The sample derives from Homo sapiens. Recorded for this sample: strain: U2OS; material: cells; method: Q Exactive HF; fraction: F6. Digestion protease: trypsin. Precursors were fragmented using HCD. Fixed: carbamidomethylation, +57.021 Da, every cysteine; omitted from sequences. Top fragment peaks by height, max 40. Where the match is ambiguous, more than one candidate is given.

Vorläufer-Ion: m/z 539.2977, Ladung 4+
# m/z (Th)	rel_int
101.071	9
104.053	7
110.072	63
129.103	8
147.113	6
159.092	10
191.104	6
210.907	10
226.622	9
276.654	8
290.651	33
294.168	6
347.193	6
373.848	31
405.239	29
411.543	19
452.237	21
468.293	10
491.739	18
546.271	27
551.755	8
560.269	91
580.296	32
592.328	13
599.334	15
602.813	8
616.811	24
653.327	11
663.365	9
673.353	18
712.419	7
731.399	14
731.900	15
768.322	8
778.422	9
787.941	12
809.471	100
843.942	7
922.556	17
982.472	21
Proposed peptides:
1) RHSAQLSSDHIIPLMHLAK [confident, 99%]
Chemical formula: C94H156N30O26S; Theoretical neutral mass: 2153.1528 Da; Precursor error: +4.1 ppm; Intensity explained: 89%; Bond coverage: 13 of 18; Source protein: Zinc finger protein 106 (ZNF106, Q9H2Y7); Residues: 935-953; Species: Homo sapiens; Neutral mass: 2153.162 Da; Order not fixed by the main ion series: R1-H2, S7-D9, H16-A18
Explained peaks: 101.07 imm Q | 104.05 imm M | 110.07 imm H | 129.10 y1-H2O | 147.11 y1 | 191.10 b3²⁺ | 226.62 b4²⁺ | 290.65 b5²⁺ | 294.17 b2 | 347.19 b6²⁺ | 373.85 b10³⁺ | 405.24 y7²⁺ | 411.54 b11³⁺ | 452.24 b4 | 468.29 y4 | 491.74 b9²⁺ | 551.76 b10-NH3²⁺ | 560.27 b10²⁺ | 580.30 b5 | 592.33 internal-PLMHL | 599.33 y5 | 616.81 b11²⁺ | 663.37 internal-PLMHLA | 673.35 b12²⁺ | 712.42 y6 | 731.40 y13²⁺ | 731.90 y13²⁺+i | 778.42 b14²⁺ | 787.94 y14²⁺ | 809.47 y7 | 843.94 b15²⁺ | 922.56 y8 | 982.47 b9